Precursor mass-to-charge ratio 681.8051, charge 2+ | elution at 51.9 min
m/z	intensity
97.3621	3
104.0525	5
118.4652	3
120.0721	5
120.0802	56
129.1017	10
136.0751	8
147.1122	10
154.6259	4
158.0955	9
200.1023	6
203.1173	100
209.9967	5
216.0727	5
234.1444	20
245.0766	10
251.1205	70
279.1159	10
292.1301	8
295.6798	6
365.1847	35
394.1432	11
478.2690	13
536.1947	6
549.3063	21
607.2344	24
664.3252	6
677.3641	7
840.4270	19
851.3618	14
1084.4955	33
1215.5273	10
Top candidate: FMDEYQAIMSK, 0.99
Monoisotopic mass: 1361.5996 Da | Error: -2.9 ppm | Share of listed intensity explained: 67% | Backbone bonds with an ion: 10 of 10 | Order taken from the database: none
Peak assignments: Imm-M = 104.0525, Imm-F = 120.0802, y(1)-H2O = 129.1017, Imm-Y = 136.0751, y(1) = 147.1122, internal-QA = 200.1023, y(2) = 234.1444, internal-DE = 245.0766, a(2) = 251.1205, b(2) = 279.1159, internal-YQ = 292.1301, y(3) = 365.1847, b(3) = 394.1432, y(4) = 478.2690, internal-DEYQ = 536.1947, y(5) = 549.3063, y(6) = 677.3641, y(7) = 840.4270, y(9) = 1084.4955, y(10) = 1215.5273

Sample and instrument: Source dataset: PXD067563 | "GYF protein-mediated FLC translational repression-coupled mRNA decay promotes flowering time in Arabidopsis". The biological source of the sample is Arabidopsis thaliana. Sample conditions: material: seedlings; time: 1 week old; genotype: wild type; treatment: GFP-Trap pull-down; extract: GFP-Trap immunoprecipitate, on-bead digest. The proteins underwent trypsin digestion. The spectra come from Orbitrap Eclipse, and fragmentation was by HCD.